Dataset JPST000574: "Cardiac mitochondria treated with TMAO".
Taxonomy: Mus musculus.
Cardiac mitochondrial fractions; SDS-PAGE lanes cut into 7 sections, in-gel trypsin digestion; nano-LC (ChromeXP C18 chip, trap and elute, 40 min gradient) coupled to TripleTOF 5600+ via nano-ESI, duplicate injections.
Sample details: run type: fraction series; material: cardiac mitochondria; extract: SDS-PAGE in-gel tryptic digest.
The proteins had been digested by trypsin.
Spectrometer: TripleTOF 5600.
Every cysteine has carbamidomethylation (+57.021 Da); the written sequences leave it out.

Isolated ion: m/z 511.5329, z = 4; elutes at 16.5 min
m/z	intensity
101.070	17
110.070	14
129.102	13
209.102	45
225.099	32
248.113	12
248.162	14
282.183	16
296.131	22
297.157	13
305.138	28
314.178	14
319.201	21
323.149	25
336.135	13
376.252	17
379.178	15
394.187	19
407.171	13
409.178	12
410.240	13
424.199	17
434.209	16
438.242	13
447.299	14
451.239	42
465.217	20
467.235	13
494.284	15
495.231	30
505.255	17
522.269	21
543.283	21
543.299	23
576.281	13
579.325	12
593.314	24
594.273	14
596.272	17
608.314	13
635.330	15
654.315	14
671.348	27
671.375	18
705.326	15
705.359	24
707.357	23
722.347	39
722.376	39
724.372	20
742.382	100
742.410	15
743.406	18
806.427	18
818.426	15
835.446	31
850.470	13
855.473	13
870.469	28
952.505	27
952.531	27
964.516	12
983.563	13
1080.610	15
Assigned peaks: 248.162 y2 +TK, 319.201 y3 +A, 543.283 y5 +SH, 671.348 y6 +Q, 742.382 y7 +A, 855.473 y8 +L, 952.531 y9 +P, 129.102 b2 2+ +KK, 579.325 b5 +GQH, 850.470 b8 +AAE, 438.242 y4-H2O, 654.315 y6-NH3, 724.372 y7-H2O, 742.410 b14-NH3 2+, 282.183 int(PLA), 323.149 int(GQH), 394.187 int(GQHA), 410.240 int(QPLA), 451.239 int(KGQH), 101.070 Q immonium, 110.070 H immonium
Putative IDs:
* KKGQHAAEIQPLAQSHATK (99%)
Elemental formula: C88H147N29O27
Theoretical neutral mass: 2042.1021 Da
Precursor error: +0.2 ppm
Share of listed intensity explained: 35%
Bonds covered: 10 of 18
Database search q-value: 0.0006
Observed mass: 2042.102 Da
Order taken from the database: G3-H5, A6-E8, I9-Q10, S15-H16, T18-K19